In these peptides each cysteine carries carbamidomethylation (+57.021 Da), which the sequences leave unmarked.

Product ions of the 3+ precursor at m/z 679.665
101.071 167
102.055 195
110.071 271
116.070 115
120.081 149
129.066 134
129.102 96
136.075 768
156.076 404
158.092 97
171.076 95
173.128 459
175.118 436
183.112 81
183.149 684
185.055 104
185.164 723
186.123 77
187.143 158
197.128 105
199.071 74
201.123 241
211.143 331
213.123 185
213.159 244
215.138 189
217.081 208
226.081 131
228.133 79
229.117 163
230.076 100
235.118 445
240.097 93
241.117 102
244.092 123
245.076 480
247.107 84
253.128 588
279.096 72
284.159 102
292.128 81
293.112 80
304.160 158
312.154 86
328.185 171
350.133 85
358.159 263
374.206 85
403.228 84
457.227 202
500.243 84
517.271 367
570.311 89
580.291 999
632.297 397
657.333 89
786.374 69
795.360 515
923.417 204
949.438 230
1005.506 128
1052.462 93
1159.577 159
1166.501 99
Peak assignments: 175.118: y1 +R, 304.160: y2 +E, 403.228: y3 +V, 517.271: y4 +N, 632.297: y5 +D, 795.360: y6 +Y, 923.417: y7 +Q, 1052.462: y8 +E, 1166.501: y9 +N, 213.159: b2 +VI, 328.185: b3 +D, 457.227: b4 +E, 570.311: b5 +I, 158.092: y1-NH3, 500.243: y4-NH3, 185.164: a2, 358.159: internal IDE, 101.071: Imm-Q, 102.055: Imm-E, 136.075: Imm-Y
Peptide candidates:
1. VIDEISTLNEQYDNVER (secure, 99%)
Modifications: none; Chemical formula: C86H137N23O34; Bond coverage: 13 of 16; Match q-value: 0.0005; Observed mass: 2035.973 Da; Residues whose order the peaks leave open: V1-I2, S6-L8

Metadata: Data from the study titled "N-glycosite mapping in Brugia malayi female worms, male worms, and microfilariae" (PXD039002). The biological source of the sample is Brugia malayi. Conditions of this sample: material: microfilariae; time: microfilariae; treatment: PNGase F deglycosylation in 18O water; extract: total tryptic peptides (no enrichment). Digested with trypsin. The fragmentation method was HCD, and the measurements were made on Q Exactive.